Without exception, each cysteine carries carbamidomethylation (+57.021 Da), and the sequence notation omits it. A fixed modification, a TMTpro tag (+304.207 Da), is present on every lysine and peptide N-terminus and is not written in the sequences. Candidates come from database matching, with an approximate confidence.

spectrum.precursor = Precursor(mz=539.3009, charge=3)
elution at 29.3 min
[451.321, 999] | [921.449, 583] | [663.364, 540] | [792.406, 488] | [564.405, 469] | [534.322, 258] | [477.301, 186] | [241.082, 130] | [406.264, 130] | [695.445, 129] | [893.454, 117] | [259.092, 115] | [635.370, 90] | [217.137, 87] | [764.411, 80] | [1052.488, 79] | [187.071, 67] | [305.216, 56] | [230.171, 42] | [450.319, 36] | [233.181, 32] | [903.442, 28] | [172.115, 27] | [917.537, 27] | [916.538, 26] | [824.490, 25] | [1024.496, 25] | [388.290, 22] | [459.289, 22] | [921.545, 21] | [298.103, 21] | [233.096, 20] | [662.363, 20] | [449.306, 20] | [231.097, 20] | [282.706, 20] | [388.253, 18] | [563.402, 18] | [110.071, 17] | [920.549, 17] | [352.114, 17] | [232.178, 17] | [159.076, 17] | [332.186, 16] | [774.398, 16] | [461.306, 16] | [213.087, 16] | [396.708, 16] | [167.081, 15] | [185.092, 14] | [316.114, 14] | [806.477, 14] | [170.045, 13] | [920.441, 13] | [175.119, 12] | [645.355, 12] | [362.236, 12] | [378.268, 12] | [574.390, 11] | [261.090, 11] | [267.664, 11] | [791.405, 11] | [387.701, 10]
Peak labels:
* 451.321 = y1
* 564.405 = y2
* 282.706 = y2^2+
* 695.445 = y3
* 824.490 = y4
* 406.264 = b1
* 477.301 = b2
* 534.322 = b3
* 663.364 = b4
* 792.406 = b5
* 921.449 = b6
* 1052.488 = b7
* 806.477 = y4-H2O
* 459.289 = b2-H2O
* 645.355 = b4-H2O
* 774.398 = b5-H2O
* 903.442 = b6-H2O
* 378.268 = a1
* 449.306 = a2
* 635.370 = a4
* 764.411 = a5
* 893.454 = a6
* 1024.496 = a7
* 159.076 = internal GE-CO
* 187.071 = internal GE
* 231.097 = internal EE-CO
* 233.096 = internal EM-CO
* 241.082 = internal EE-H2O
* 259.092 = internal EE
* 261.090 = internal EM
* 298.103 = internal GEE-H2O
* 316.114 = internal GEE
* 305.216 = intact tag
Call: TAGEEEMIK - 99%
Mass error: +1.5 ppm
Matched intensity: 88%
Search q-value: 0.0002
Source protein: Protein FRG1 (FRG1, Q14331)
Taxon: Homo sapiens
Precursor neutral mass: 1614.881 Da

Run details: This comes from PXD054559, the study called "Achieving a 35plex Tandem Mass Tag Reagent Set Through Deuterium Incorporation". Organism: Homo sapiens. Proteolytic enzyme: trypsin. Fragmentation technique: HCD.